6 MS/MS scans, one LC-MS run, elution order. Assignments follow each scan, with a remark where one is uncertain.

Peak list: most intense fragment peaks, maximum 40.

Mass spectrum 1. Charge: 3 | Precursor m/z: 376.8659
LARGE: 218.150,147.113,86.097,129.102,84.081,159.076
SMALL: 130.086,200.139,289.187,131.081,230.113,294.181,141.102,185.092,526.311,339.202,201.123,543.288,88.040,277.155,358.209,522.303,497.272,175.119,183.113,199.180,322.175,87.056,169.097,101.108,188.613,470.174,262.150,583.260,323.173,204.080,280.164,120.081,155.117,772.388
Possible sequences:
  N[Ammonia-loss]LKEDGISAAK	0.70
Observed mass: 1127.576 Da
Fragment ions: 84.08 imm(K-NH3); 86.10 imm(L/I); 88.04 imm(D); 101.11 imm(K); 129.10 y1-H2O; 130.09 y1-NH3; 131.08 internal SA-CO; 147.11 y1; 159.08 internal SA; 183.11 a2; 188.61 y4^2+; 200.14 y2-H2O; 201.12 y2-NH3; 218.15 y2; 230.11 internal SAA; 289.19 y3; 322.18 b3-NH3; 339.20 b3; 358.21 y4-H2O; 772.39 y8-H2O

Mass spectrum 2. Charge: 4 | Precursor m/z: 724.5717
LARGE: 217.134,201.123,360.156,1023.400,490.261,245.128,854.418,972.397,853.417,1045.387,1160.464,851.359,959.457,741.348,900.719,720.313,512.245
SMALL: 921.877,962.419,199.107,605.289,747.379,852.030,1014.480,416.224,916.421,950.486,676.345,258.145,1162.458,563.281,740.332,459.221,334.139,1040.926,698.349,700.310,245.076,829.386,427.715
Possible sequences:
  VPFDAATLHTSTAMAAQHGMDDDGTGQK, carrying a sodium ion in place of a proton (+21.982 Da) at an undetermined site	0.40
Observed mass: 2894.258 Da
Fragment ions: 258.15 y2-NH3; 334.14 internal FDA; 360.16 internal PFD; 459.22 b4; 490.26 y5; 512.25 b5-H2O; 605.29 y6; 720.31 y7; 851.36 y25^3+; 921.88 y18^2+; 972.40 y19^2+; 1040.93 y20^2+; 1045.39 y10

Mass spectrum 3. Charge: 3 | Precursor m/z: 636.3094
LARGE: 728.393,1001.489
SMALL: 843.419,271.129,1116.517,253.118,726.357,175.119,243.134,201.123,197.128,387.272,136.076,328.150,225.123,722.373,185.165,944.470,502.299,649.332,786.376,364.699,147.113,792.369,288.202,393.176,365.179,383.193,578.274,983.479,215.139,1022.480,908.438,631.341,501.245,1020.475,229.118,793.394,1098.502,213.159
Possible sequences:
  RYTVEHVDLGAYYYR picked at isotope +2	0.80
Observed mass: 1905.906 Da (M+2 peak)
Fragment ions: 136.08 imm(Y); 175.12 y1; 501.25 y3; 649.33 b5; 792.37 y6; 793.39 y13^2+; 1020.48 y8

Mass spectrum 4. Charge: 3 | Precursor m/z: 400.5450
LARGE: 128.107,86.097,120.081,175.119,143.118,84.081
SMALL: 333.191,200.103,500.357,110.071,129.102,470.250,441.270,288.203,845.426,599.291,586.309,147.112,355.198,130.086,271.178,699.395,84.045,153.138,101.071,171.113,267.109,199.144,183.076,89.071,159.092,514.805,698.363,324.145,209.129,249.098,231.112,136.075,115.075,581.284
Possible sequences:
  [Acetyl]-LAQFVEHWK	0.90
Mass error: -0.3 ppm; Matched intensity: 69%; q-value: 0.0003; Observed mass: 1198.613 Da
Fragment ions: 84.05 imm(E-H2O); 84.08 imm(K-NH3); 86.10 imm(L/I); 101.07 imm(Q); 110.07 imm(H); 120.08 imm(F); 128.11 a1; 129.10 y1-H2O; 130.09 y1-NH3; 147.11 y1; 159.09 imm(W); 199.14 a2; 200.10 internal AQ; 209.13 b2-H2O; 249.10 internal EH-H2O; 267.11 internal EH; 324.15 internal HW; 333.19 y2; 355.20 b3; 470.25 y3; 581.28 y4-H2O; 599.29 y4; 698.36 y5; 845.43 y6

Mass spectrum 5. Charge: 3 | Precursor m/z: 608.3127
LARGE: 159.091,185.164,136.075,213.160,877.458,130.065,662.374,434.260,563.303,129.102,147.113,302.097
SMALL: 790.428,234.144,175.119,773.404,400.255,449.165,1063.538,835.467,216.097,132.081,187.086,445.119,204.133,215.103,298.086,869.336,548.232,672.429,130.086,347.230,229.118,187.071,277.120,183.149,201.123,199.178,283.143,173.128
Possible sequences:
  VLVN[Deamidated]GEFWSQVESLSK	0.90
Mass error: +0.8 ppm; Matched intensity: 72%; Observed mass: 1821.916 Da
Fragment ions: 129.10 y1-H2O; 130.09 y1-NH3; 147.11 y1; 159.09 imm(W); 173.13 internal SL-CO; 185.16 a2; 187.07 internal GE; 201.12 internal SL; 213.16 b2; 215.10 internal VN[Deamidated]; 216.10 internal SQ; 229.12 internal VE; 234.14 y2; 277.12 internal EF; 302.10 internal N[Deamidated]GE; 347.23 y3; 434.26 y4; 449.17 internal N[Deamidated]GEF; 563.30 y5; 662.37 y6; 773.40 y7-NH3; 790.43 y7; 877.46 y8; 1063.54 y9

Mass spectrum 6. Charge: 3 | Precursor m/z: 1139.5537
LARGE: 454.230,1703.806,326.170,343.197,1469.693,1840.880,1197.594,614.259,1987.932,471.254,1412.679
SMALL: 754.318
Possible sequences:
  [Delta:H(2)C(2)]-LADQC[Carbamidomethyl]TGLQGFLVFHSFGGGTGSGFTSLLMER	0.40
Observed mass: 3415.639 Da
Fragment ions: 326.17 b3; 454.23 b4; 614.26 b5; 754.32 b7-H2O; 1197.59 y11; 1412.68 y14; 1469.69 y15; 1703.81 y17; 1840.88 y18; 1987.93 y19

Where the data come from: Species: Mus musculus. The sample: material: whole brain lysate immunoprecipitate; treatment: anti-Gαo IP, GDP; dose: 100 µM nucleotide; extract: gel plug in-gel tryptic digest. Protease: trypsin. Instrument | Q Exactive Plus.